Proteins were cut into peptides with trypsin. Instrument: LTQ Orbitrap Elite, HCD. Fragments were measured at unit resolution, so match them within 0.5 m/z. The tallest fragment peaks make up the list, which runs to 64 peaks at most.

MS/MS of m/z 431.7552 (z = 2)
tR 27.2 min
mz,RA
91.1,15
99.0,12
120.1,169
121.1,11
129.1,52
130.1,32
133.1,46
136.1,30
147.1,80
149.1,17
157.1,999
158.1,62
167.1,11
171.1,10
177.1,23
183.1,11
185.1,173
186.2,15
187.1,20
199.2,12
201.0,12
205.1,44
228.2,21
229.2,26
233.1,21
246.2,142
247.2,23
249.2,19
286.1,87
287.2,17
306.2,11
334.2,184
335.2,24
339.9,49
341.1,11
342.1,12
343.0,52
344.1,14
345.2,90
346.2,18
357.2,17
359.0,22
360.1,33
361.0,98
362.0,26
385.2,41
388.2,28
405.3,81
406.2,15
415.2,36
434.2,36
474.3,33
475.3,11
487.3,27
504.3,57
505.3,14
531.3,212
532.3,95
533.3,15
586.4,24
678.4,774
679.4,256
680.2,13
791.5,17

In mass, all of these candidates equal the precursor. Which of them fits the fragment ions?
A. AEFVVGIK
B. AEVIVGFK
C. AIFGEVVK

Option: C; peptide: AIFGEVVK. Matches (b and y ions) = 3 for A, 3 for B and 9 for C.

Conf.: firm
Assigned peaks:
  120.1 immonium F
  129.1 y1-H2O
  147.1 y1
  157.1 a2
  185.1 b2
  228.2 y2-H2O
  229.2 y2-NH3
  246.2 y2
  339.9 y6++
  345.2 y3
  474.3 y4
  475.3 y4 iso1
  531.3 y5
  532.3 y5 iso1
  678.4 y6
  679.4 y6 iso1